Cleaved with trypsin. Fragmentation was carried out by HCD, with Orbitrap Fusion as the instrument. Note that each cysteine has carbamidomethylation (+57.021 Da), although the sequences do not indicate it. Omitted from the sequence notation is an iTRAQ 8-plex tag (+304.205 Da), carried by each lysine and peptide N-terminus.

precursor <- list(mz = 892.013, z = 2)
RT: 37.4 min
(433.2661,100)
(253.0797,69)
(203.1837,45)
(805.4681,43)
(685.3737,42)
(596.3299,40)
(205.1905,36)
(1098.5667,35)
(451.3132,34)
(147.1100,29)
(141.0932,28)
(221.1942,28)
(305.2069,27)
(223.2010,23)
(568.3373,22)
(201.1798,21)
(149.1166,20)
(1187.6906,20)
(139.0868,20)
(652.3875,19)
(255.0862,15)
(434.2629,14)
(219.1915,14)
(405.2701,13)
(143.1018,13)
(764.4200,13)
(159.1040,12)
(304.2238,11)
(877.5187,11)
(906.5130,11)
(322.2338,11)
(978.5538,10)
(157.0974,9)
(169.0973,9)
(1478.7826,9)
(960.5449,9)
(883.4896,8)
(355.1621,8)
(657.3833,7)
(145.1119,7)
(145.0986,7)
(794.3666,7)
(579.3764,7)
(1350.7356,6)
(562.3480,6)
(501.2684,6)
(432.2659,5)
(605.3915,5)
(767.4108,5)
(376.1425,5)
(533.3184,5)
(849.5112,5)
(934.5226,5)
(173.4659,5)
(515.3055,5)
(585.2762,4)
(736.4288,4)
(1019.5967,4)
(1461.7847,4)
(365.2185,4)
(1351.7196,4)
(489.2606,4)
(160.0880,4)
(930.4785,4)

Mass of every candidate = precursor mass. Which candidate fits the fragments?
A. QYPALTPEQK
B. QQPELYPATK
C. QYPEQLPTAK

A - QYPALTPEQK.

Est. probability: 0.99
Fragment assignments: 405.2701: a1, 433.2661: b1, 451.3132: y1, 562.3480: y2-NH3, 568.3373: a2, 579.3764: y2, 596.3299: b2, 736.4288: a4, 764.4200: b4, 805.4681: y4, 849.5112: a5, 877.5187: b5, 883.4896: precursor-NH3(2+), 906.5130: y5, 960.5449: b6-H2O, 978.5538: b6, 1019.5967: y6, 1187.6906: y8, 1350.7356: y9